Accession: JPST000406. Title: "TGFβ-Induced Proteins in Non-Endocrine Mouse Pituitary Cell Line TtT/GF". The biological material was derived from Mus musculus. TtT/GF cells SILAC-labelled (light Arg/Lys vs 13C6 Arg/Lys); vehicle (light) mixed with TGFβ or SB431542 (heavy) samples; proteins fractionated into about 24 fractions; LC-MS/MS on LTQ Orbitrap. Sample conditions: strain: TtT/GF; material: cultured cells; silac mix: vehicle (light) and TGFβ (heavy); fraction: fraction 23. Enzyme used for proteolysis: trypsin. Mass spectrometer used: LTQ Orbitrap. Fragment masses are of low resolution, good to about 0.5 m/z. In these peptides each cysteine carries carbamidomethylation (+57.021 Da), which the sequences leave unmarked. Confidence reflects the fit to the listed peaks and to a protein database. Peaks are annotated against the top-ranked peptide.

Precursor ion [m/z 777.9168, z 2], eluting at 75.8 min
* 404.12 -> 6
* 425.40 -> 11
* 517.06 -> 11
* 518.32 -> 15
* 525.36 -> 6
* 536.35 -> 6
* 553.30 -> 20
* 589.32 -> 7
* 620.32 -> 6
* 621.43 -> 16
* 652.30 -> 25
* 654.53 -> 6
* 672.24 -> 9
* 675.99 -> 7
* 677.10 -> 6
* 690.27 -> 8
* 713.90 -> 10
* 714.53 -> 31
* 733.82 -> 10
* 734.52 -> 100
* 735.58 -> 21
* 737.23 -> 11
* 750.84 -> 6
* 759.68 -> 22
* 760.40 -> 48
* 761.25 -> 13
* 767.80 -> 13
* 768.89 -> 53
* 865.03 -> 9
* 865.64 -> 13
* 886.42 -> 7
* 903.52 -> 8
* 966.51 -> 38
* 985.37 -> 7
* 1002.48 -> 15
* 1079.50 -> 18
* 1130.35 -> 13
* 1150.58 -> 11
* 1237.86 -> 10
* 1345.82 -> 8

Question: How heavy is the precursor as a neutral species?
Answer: Neutral mass: 1553.819 Da; formula: (m/z − 1.00728) × 2.

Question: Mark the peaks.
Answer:
425.40 → y4
536.35 → y5-NH3
553.30 → y5
589.32 → b6
652.30 → y6
672.24 → b7-H2O
675.99 → y13^2
690.27 → b7
768.89 → precursor-H2O^2
865.64 → y8
886.42 → b9-NH3
903.52 → b9
966.51 → y9
985.37 → b10-NH3
1002.48 → b10
1079.50 → y10
1130.35 → b11
1150.58 → y11
1237.86 → y12
1345.82 → b13

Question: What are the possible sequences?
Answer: GM[Oxidation]LSALTNVVQNTGK[Label:13C(6)]
Reliability: 99%

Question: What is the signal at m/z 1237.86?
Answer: m/z 1237.86 is assigned as y12, that is, the last 12 residues (SALTNVVQNTGK), charge 1+.

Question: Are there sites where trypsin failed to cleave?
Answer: Count: 0.